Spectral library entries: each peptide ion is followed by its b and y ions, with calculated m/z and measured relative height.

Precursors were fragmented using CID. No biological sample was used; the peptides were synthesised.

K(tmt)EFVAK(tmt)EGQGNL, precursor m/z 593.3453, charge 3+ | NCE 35
- pic 246.145 / 34 y2
- pic 303.166 / 91 y3
- pic 317.692 / 23 b3^2+
- pic 367.226 / 136 b4^2+
- pic 402.744 / 114 b5^2+
- pic 431.225 / 114 y4
- pic 487.308 / 182 b2
- pic 488.246 / 239 y5
- pic 523.296 / 227 y8^2+
- pic 572.830 / 296 y9^2+
- pic 581.373 / 898 b6^2+
- pic 617.289 / 296 y6
- pic 634.376 / 148 b3
- pic 645.895 / 511 b7^2+
- pic 646.364 / 454 y10^2+
- pic 674.405 / 352 b8^2+
- pic 710.885 / 11 y11^2+
- pic 733.445 / 125 b4
- pic 738.435 / 1000 b9^2+
- pic 766.945 / 387 b10^2+
- pic 804.482 / 80 b5
- pic 823.967 / 102 b11^2+
- pic 974.547 / 57 y7
- pic 1045.584 / 57 y8

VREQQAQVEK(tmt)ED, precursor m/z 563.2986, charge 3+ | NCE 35
- pic 256.177 / 30 b2
- pic 263.087 / 75 y2
- pic 321.172 / 15 b5^2+
- pic 356.690 / 60 b6^2+
- pic 375.198 / 60 y4^2+
- pic 385.219 / 30 b3
- pic 420.720 / 433 b7^2+
- pic 424.732 / 134 y5^2+
- pic 470.254 / 672 b8^2+
- pic 488.761 / 164 y6^2+
- pic 513.278 / 209 b4
- pic 524.280 / 75 y7^2+
- pic 534.775 / 448 b9^2+
- pic 588.309 / 15 y8^2+
- pic 620.345 / 254 y3
- pic 641.337 / 75 b5
- pic 712.374 / 119 b6
- pic 713.404 / 1000 b10^2+
- pic 716.859 / 45 y10^2+
- pic 749.388 / 433 y4
- pic 777.925 / 30 b11^2+
- pic 840.432 / 149 b7
- pic 848.456 / 254 y5
- pic 939.501 / 30 b8
- pic 976.515 / 45 y6

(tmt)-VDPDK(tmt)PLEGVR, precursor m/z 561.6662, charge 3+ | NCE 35
- pic 175.119 / 10 y1
- pic 230.629 / 30 y4^2+
- pic 329.239 / 20 b1
- pic 331.209 / 60 y3
- pic 444.266 / 480 b2
- pic 507.305 / 50 b5^2+
- pic 514.327 / 360 y7^2+
- pic 612.374 / 30 b7^2+
- pic 620.367 / 1000 y9^2+
- pic 656.345 / 160 b4
- pic 670.388 / 30 y6
- pic 676.895 / 120 b8^2+
- pic 677.880 / 30 y10^2+
- pic 705.406 / 50 b9^2+
- pic 754.940 / 40 b10^2+

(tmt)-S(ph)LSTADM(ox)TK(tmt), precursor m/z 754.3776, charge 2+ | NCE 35
- pic 376.276 / 240 y1
- pic 397.169 / 170 b1
- pic 456.239 / 10 y6^2+
- pic 477.323 / 80 y2
- pic 499.755 / 70 y7^2+
- pic 510.253 / 80 b2
- pic 556.297 / 10 y8^2+
- pic 597.285 / 40 b3
- pic 624.359 / 1000 y3
- pic 698.332 / 90 b4
- pic 739.386 / 280 y4
- pic 769.369 / 40 b5
- pic 810.423 / 180 y5
- pic 884.396 / 640 b6
- pic 911.471 / 210 y6
- pic 998.503 / 280 y7
- pic 1031.432 / 50 b7
- pic 1111.587 / 250 y8

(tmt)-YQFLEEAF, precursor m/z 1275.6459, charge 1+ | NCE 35
- pic 393.234 / 40 b1
- pic 521.292 / 170 b2
- pic 668.361 / 230 b3
- pic 781.445 / 290 b4
- pic 910.487 / 570 b5
- pic 1039.530 / 1000 b6
- pic 1110.567 / 890 b7

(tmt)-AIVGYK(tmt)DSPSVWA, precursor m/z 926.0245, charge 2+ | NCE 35
- pic 301.207 / 30 b1
- pic 414.291 / 30 b2
- pic 513.360 / 40 b3
- pic 545.855 / 20 b6^2+
- pic 570.381 / 20 b4
- pic 603.368 / 190 b7^2+
- pic 641.337 / 20 y9^2+
- pic 646.320 / 50 y6
- pic 695.411 / 30 b9^2+
- pic 733.445 / 20 b5
- pic 738.927 / 1000 b10^2+
- pic 761.346 / 30 y7
- pic 775.924 / 30 y12^2+
- pic 788.461 / 230 b11^2+
- pic 881.501 / 310 b12^2+
- pic 1118.604 / 20 y8
- pic 1205.729 / 60 b7
- pic 1292.761 / 20 b8
- pic 1338.689 / 30 y10
- pic 1437.758 / 30 y11
- pic 1550.842 / 10 y12

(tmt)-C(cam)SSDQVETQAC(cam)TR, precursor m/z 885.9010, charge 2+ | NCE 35
- pic 390.201 / 110 b1
- pic 436.197 / 30 y3
- pic 477.233 / 60 b2
- pic 507.234 / 60 y4
- pic 546.759 / 10 y9^2+
- pic 564.265 / 50 b3
- pic 635.293 / 60 y5
- pic 679.292 / 1000 b4
- pic 736.341 / 370 y6
- pic 807.350 / 230 b5
- pic 865.383 / 190 y7
- pic 906.419 / 180 b6
- pic 964.452 / 90 y8
- pic 1035.461 / 350 b7
- pic 1092.510 / 740 y9
- pic 1136.509 / 80 b8
- pic 1207.537 / 70 y10
- pic 1264.568 / 120 b9
- pic 1294.569 / 90 y11
- pic 1335.605 / 100 b10
- pic 1381.601 / 210 y12
- pic 1495.635 / 30 b11
- pic 1596.683 / 50 b12

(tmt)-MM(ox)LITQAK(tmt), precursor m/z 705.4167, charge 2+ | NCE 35
- pic 338.713 / 10 y4^2+
- pic 361.211 / 220 b1
- pic 376.276 / 380 y1
- pic 447.313 / 370 y2
- pic 508.246 / 150 b2
- pic 575.371 / 220 y3
- pic 621.330 / 210 b3
- pic 676.419 / 1000 y4
- pic 734.414 / 270 b4
- pic 789.503 / 380 y5
- pic 835.462 / 150 b5
- pic 902.587 / 190 y6
- pic 963.520 / 280 b6
- pic 1034.558 / 230 b7
- pic 1049.623 / 160 y7

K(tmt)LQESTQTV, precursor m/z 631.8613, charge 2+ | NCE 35
- pic 219.134 / 60 y2
- pic 347.193 / 30 y3
- pic 408.245 / 10 b5^2+
- pic 448.240 / 30 y4
- pic 458.769 / 60 b6^2+
- pic 471.349 / 40 b2
- pic 522.798 / 370 b7^2+
- pic 535.272 / 30 y5
- pic 573.322 / 1000 b8^2+
- pic 599.408 / 100 b3
- pic 664.315 / 30 y6
- pic 728.450 / 70 b4
- pic 792.373 / 20 y7
- pic 815.482 / 70 b5
- pic 916.530 / 100 b6
- pic 1044.589 / 150 b7

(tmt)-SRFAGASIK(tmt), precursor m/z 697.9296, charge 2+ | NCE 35
- pic 317.202 / 52 b1
- pic 324.218 / 10 y4^2+
- pic 346.208 / 21 b4^2+
- pic 352.729 / 10 y5^2+
- pic 376.276 / 794 y1
- pic 388.247 / 31 y6^2+
- pic 410.237 / 52 b6^2+
- pic 453.753 / 82 b7^2+
- pic 461.782 / 21 y7^2+
- pic 473.303 / 351 b2
- pic 489.360 / 289 y2
- pic 510.295 / 144 b8^2+
- pic 539.832 / 124 y8^2+
- pic 576.392 / 433 y3
- pic 620.372 / 1000 b3
- pic 647.429 / 175 y4
- pic 691.409 / 175 b4
- pic 704.450 / 227 y5
- pic 748.430 / 62 b5
- pic 775.488 / 247 y6
- pic 819.467 / 93 b6
- pic 906.500 / 217 b7
- pic 922.556 / 794 y7
- pic 1019.584 / 412 b8
- pic 1078.657 / 52 y8

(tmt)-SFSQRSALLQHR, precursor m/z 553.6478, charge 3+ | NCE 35
- pic 175.119 / 242 y1
- pic 277.164 / 61 y4^2+
- pic 312.178 / 61 y2
- pic 317.202 / 30 b1
- pic 333.706 / 61 y5^2+
- pic 412.741 / 61 y7^2+
- pic 418.235 / 273 b5^2+
- pic 440.236 / 242 y3
- pic 461.751 / 121 b6^2+
- pic 464.271 / 182 b2
- pic 490.791 / 151 y8^2+
- pic 497.269 / 515 b7^2+
- pic 598.336 / 121 y10^2+
- pic 610.353 / 273 b9^2+
- pic 666.405 / 182 y5
- pic 671.871 / 121 y11^2+
- pic 674.383 / 939 b10^2+
- pic 679.361 / 151 b4
- pic 737.442 / 182 y6
- pic 742.912 / 1000 b11^2+
- pic 824.474 / 212 y7
- pic 993.531 / 61 b7
- pic 1219.700 / 30 b9
- pic 1347.758 / 61 b10

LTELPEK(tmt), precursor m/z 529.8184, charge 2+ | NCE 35
- pic 215.139 / 40 b2
- pic 344.182 / 150 b3
- pic 358.231 / 30 y4^2+
- pic 376.276 / 30 y1
- pic 422.753 / 40 y5^2+
- pic 457.266 / 450 b4
- pic 473.276 / 20 y6^2+
- pic 505.318 / 20 y2
- pic 602.371 / 1000 y3
- pic 715.455 / 60 y4
- pic 844.498 / 30 y5